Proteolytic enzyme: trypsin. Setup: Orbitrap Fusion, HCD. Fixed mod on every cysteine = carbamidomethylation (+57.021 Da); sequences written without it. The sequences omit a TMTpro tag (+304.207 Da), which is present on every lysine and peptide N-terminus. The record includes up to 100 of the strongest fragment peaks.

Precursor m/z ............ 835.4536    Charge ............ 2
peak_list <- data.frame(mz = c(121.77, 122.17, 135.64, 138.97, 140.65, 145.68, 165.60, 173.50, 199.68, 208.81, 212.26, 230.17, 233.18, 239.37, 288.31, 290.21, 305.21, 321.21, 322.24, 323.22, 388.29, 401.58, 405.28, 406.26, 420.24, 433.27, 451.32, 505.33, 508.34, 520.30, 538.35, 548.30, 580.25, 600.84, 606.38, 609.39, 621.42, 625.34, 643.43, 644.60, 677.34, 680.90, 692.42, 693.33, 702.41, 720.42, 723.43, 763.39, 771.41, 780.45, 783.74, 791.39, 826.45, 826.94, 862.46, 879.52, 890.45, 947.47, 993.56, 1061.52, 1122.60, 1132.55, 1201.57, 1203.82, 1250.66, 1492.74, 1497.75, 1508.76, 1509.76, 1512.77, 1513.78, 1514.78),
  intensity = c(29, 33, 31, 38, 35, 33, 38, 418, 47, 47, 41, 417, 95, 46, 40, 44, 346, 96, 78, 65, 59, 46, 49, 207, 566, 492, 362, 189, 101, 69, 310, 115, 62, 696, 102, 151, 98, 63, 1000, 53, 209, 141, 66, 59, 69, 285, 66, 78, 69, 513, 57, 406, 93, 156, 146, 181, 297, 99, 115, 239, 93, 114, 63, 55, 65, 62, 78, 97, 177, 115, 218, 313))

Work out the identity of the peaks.
451.32 = y(1)+ +K, 538.35 = y(2)+ +S, 609.39 = y(3)+ +A, 723.43 = y(4)+ +N, 780.45 = y(5)+ +G, 879.52 = y(6)+ +V, 993.56 = y(7)+ +N, 1122.60 = y(8)+ +E, 1250.66 = y(9)+ +Q, 420.24 = b(1)+ +D, 548.30 = b(2)+ +Q, 677.34 = b(3)+ +E, 791.39 = b(4)+ +N, 890.45 = b(5)+ +V, 947.47 = b(6)+ +G, 1061.52 = b(7)+ +N, 1132.55 = b(8)+ +A, 1201.57 = b(9)-H2O+, 520.30 = a(2)+, 763.39 = a(4)+, 862.46 = a(5)+, 826.45 = precursor-H2O++, 826.94 = precursor-NH3++, 305.21 = cleaved tag

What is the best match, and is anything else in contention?
DQENVGNASK 0.99

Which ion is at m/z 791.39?
The ion at m/z 791.39 is b(4)+, corresponding to the first 4 residues (DQEN), charge 1+.

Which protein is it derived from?
Intersectin 2 (Itsn2, A0A8I6A8K6), residues 1057 to 1066.

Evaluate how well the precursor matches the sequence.
The calculated m/z comes out at 835.4537, for an error of -0.1 ppm.